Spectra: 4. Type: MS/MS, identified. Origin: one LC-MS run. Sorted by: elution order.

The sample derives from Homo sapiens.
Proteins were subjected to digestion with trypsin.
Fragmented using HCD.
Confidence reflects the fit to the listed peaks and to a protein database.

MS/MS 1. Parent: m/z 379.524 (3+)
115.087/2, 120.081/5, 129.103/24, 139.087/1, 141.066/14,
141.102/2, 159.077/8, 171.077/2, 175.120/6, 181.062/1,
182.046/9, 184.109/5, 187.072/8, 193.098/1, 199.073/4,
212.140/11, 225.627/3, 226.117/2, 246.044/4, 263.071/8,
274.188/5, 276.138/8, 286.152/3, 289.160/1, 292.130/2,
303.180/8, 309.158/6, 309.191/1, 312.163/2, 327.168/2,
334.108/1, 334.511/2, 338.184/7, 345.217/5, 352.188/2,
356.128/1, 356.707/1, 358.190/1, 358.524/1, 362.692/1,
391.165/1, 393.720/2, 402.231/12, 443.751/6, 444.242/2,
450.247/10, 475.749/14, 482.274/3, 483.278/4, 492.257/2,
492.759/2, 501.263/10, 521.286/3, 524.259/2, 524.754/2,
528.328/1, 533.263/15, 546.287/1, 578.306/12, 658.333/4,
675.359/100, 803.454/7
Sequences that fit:
* ADM(+15.99)KPGAFQR [99%]
Calculated monoisotopic mass: 1135.5444 Da | Taxon: Homo sapiens
Fragment ions:
675.359,y6+
533.263,y9++
475.749,y8++
402.231,y7++
578.306,y5+
450.247,y3+
501.263,y9-CH4SO++
303.180,y2+
276.138,int(M(+15.99)K)
263.071,int(DM(+15.99))
159.077,a2+
187.072,b2+
338.184,y6++
803.454,y7+
175.120,y1+
443.751,y8-CH4SO++
120.081,immonium F
658.333,y6-NH3+
521.286,y4+
286.152,y2-NH3+
225.627,y3++
524.754,y9-NH3++
226.117,int(PGA)
393.720,y7-NH3++
524.259,y9-H2O++
334.108,b3+
391.165,int(DM(+15.99)K)
358.524,prec-CH4SO+++ isotope
358.190,prec-CH4SO+++

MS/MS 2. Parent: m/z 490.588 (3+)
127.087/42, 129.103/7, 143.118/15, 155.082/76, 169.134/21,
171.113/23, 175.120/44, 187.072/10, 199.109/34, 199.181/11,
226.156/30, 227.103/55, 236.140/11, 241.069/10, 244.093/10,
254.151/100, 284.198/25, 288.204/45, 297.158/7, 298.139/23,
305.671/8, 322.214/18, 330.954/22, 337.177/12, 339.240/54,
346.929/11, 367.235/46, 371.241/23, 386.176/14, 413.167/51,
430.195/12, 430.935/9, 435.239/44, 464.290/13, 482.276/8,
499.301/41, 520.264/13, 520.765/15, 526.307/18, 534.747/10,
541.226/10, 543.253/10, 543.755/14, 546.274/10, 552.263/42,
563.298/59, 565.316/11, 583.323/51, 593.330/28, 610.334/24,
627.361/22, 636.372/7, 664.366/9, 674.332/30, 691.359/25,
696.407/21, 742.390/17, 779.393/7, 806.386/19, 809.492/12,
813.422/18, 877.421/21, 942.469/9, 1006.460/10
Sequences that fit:
* GPVLPEADQQM(+15.99)LR [99%]
Calculated monoisotopic mass: 1468.7344 Da | Taxon: Homo sapiens
Fragment ions:
254.151,b3+
155.082,b2+
563.298,y4+
227.103,int(PE)
339.240,a4+
413.167,int(PEAD)
367.235,b4+
288.204,y2+
435.239,y3+
175.120,y1+
552.263,y9++
127.087,a2+
499.301,y4-CH4SO+
199.109,int(PE-CO)
226.156,a3+
674.332,y5-NH3+
593.330,b6+
691.359,y5+
298.139,int(PEA)
371.241,y3-CH4SO+
627.361,y5-CH4SO+
877.421,y7+
806.386,y6+
813.422,y7-CH4SO+
742.390,y6-CH4SO+
520.765,y9-CH4SO++ isotope
543.755,y9-NH3++
464.290,b5+
520.264,y9-CH4SO++
236.140,b3-H2O+
244.093,int(DQ)
1006.460,y8+
187.072,int(AD)
546.274,y4-NH3+
541.226,int(PEADQ)
543.253,y9-H2O++
942.469,y8-CH4SO+
664.366,b7+
779.393,b8+
636.372,a7+

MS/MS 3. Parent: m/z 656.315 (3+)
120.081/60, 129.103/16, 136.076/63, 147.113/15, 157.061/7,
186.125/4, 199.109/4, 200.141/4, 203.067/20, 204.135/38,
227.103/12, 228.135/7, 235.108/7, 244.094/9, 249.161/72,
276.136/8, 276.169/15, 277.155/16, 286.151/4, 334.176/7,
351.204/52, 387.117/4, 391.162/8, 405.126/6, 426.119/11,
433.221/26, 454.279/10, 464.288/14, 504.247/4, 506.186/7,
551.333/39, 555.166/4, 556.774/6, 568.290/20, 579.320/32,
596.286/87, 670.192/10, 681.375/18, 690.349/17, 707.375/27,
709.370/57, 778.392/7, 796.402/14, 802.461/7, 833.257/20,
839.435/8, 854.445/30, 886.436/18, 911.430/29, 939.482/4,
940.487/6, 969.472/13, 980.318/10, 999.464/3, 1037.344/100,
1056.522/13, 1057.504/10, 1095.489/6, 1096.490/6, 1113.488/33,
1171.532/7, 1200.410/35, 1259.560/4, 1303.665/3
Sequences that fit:
* REFYLSDSDFQDIFGK [99%]
Calculated monoisotopic mass: 1965.9109 Da | Taxon: Homo sapiens
Fragment ions:
596.286,b4+
249.161,int(YL-CO)
136.076,immonium Y
120.081,immonium F
709.370,b5+
351.204,y3+
204.135,y2+
1113.488,b9+
579.320,y5+
854.445,y7+
911.430,b7+
707.375,y6+
433.221,b3+
203.067,int(SD)
568.290,a4+
681.375,a5+
690.349,y6-NH3+
277.155,int(YL)
129.103,y1-H2O+
147.113,y1+
796.402,b6+
464.288,y4+
969.472,y8+
244.094,int(QD)
391.162,int(DFQ)
276.136,int(FQ)
334.176,y3-NH3+
778.392,b6-H2O+
506.186,int(DFQD)
1171.532,y10+
405.126,int(SDSD)
286.151,b2+
504.247,int(FQDI)
186.125,y2-H2O+

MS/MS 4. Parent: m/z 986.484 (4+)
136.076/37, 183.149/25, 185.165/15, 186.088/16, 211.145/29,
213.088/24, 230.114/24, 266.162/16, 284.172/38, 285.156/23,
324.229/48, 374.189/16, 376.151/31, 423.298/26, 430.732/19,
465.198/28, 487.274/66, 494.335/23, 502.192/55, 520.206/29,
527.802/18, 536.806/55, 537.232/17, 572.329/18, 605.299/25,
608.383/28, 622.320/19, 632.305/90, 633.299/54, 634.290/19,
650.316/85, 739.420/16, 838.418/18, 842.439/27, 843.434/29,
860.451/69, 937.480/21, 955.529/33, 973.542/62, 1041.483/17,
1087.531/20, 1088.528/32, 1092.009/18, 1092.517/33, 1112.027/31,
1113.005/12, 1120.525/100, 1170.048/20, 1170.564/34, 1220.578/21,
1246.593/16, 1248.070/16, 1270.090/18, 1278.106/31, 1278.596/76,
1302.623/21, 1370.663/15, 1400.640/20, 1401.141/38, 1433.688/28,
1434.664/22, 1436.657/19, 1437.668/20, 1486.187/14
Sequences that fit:
* QTYSGIPIIVANMDTVGTFEMAAVMSQHSM(+15.99)FTAIHK [90%]
Calculated monoisotopic mass: 3941.8824 Da | Taxon: Homo sapiens
Fragment ions:
1120.525,y20++
632.305,b6-H2O+
650.316,b6+
860.451,b8+
973.542,b9+
633.299,b6-NH3+
324.229,int(IPI)
284.172,y2+
1401.141,y25++ isotope
136.076,immonium Y
1092.517,y19++ isotope
955.529,b9-H2O+
1088.528,y20-CH4SO++
1112.027,y20-NH3++
1278.106,y23++
376.151,b3-NH3+
520.206,b5-NH3+
211.145,int(IP)
843.434,b8-NH3+
1433.688,y12+
842.439,b8-H2O+
423.298,int(PIIV)
183.149,int(IP-CO)
230.114,b2+
213.088,b2-NH3+
285.156,int(VAN)
494.335,int(PIIVA)
1302.623,y11+
1220.578,y22++
1087.531,y9+
1400.640,y25++
1170.048,y21++
622.320,a6+
1092.009,y19++
1041.483,y18++
537.232,b5+
186.088,int(AN)
266.162,y2-H2O+